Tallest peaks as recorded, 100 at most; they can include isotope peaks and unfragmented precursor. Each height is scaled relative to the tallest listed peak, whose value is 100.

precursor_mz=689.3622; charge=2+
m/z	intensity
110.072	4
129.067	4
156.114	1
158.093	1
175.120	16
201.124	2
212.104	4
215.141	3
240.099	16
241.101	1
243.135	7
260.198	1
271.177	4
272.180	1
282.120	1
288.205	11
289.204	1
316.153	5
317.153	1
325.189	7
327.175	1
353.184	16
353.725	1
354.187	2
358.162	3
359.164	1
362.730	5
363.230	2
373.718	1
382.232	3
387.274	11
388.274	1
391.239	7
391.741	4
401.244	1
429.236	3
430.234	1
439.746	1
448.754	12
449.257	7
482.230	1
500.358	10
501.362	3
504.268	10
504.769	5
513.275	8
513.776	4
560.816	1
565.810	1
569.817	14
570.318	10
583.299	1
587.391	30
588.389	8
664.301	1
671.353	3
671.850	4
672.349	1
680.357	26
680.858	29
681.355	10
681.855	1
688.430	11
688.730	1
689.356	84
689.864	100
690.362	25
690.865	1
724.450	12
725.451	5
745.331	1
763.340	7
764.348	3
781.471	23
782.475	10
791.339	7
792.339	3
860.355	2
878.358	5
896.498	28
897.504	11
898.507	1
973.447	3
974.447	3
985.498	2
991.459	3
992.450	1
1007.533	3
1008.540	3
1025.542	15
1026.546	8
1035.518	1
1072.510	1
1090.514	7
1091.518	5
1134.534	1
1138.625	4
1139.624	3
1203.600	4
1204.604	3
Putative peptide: (-17.03)-QQLEDGHSLVIR 99%
PTMs: cyclisation to pyroglutamate on the N-terminus; Calculated mass: 1376.7048 Da; Mass error: +3.6 ppm; Taxon: Homo sapiens
Fragment matches:
110.07: imm H
158.09: y(1)-NH3
175.12: y(1)
201.12: SL internal
212.10: a(2)
215.14: LE-CO internal
240.10: b(2)
241.10: b(2) isotope
243.14: LE internal
271.18: y(2)-NH3
272.18: y(2)-NH3 isotope
282.12: GHS internal
288.21: y(2)
325.19: a(3)
353.18: b(3)
353.73: y(6)-H2O++
354.19: b(3) isotope
358.16: LED internal
359.16: LED internal isotope
362.73: y(6)++
363.23: y(6)++ isotope
382.23: y(7)-H2O++
387.27: y(3)
388.27: y(3) isotope
391.24: y(7)++
391.74: y(7)++ isotope
439.75: y(8)-H2O++
448.75: y(8)++
449.26: y(8)++ isotope
482.23: b(4)
500.36: y(4)
501.36: y(4) isotope
504.27: y(9)-H2O++
504.77: y(9)-H2O++ isotope
513.28: y(9)++
513.78: y(9)++ isotope
560.82: y(10)-H2O++
569.82: y(10)++
570.32: y(10)++ isotope
587.39: y(5)
588.39: y(5) isotope
680.36: parent-H2O++
680.86: parent-H2O++ isotope
681.36: parent-H2O++ 2nd isotope
681.86: parent-H2O++ 3rd isotope
724.45: y(6)
725.45: y(6) isotope
763.34: a(7)
764.35: a(7) isotope
781.47: y(7)
782.48: y(7) isotope
791.34: b(7)
792.34: b(7) isotope
860.36: b(8)-H2O
896.50: y(8)
897.50: y(8) isotope
898.51: y(8) 2nd isotope
973.45: b(9)-H2O
974.45: b(9)-H2O isotope
991.46: b(9)
1007.53: y(9)-H2O
1008.54: y(9)-H2O isotope
1025.54: y(9)
1026.55: y(9) isotope
1072.51: b(10)-H2O
1090.51: b(10)
1091.52: b(10) isotope
1138.63: y(10)
1139.62: y(10) isotope
1203.60: b(11)
1204.60: b(11) isotope

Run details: Species: Homo sapiens. The data were collected using HCD fragmentation.